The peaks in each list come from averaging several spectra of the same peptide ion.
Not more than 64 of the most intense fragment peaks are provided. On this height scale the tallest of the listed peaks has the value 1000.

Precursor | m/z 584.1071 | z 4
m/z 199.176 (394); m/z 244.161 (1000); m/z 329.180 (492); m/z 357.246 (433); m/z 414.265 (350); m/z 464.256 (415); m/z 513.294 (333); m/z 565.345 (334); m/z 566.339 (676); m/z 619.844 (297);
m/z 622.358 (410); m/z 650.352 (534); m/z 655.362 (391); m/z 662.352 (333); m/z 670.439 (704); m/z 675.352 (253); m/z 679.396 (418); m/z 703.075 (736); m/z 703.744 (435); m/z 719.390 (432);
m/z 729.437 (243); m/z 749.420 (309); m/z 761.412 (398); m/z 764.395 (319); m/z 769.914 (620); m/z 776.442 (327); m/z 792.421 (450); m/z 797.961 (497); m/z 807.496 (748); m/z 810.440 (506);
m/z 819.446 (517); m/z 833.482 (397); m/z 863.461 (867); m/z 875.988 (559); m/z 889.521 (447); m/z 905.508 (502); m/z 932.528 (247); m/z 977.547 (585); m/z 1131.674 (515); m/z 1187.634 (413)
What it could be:
#1 LLAGVTIAHGGVLPNIHTVLLPK (almost certain)
Chemical formula: C109H185N29O27
Calculated mass: 2332.3995 Da
Peaks accounted for: 199.176 a(2); 244.161 y(2); 329.180 internal-AGVT; 357.246 y(3); 566.339 y(10)++; 662.352 internal-PNIHTV; 670.439 y(6); 679.396 y(20)+++; 703.075 y(21)+++; 729.437 y(14)++; 797.961 y(15)++; 807.496 y(7); 833.482 y(16)++; 932.528 b(19)++; 1131.674 y(10)

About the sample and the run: The material is from Zea mays. Peptides were fragmented with CID.